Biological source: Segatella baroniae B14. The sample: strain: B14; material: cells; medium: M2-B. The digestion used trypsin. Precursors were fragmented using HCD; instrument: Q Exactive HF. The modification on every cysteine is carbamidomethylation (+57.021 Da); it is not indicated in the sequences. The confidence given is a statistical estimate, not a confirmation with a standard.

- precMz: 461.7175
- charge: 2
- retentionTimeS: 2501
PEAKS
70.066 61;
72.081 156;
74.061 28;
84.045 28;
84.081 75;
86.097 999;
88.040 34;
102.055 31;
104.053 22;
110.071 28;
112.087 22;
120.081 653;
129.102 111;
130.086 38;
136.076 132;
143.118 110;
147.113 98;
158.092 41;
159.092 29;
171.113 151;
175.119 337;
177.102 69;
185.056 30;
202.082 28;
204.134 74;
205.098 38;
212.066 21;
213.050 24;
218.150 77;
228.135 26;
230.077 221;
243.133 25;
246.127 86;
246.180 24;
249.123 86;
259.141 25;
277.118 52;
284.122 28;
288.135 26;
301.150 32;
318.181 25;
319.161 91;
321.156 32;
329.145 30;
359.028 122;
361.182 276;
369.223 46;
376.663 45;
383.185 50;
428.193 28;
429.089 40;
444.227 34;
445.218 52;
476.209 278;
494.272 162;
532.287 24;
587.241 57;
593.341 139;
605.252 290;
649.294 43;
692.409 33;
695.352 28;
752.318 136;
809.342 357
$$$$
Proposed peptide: LGFEDGER (high, 99%)
Mass error: +1.3 ppm
Matched intensity: 62%
Bond coverage: 6 of 7
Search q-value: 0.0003
Source protein: Protein translocase subunit SecA (secA, D8DT73)
Residues the ladder does not order: G6-E7
Ions assigned: 84.045 (Imm-E-H2O), 86.097 (Imm-L/I), 88.040 (Imm-D), 102.055 (Imm-E), 112.087 (Imm-R-NH3), 120.081 (Imm-F), 143.118 (a2), 158.092 (y1-NH3), 171.113 (b2), 175.119 (y1), 177.102 (GF-CO internal), 205.098 (GF internal), 249.123 (FE-CO internal), 277.118 (FE internal), 318.181 (b3), 361.182 (y3), 376.663 (y6++), 476.209 (y4), 587.241 (y5-H2O), 605.252 (y5), 752.318 (y6), 809.342 (y7)
Likely also present: DNVVGVYR (2+, m/z 461.24): 230.077 (b2), 329.145 (b3), 494.272 (y4), 593.341 (y5), 692.409 (y6)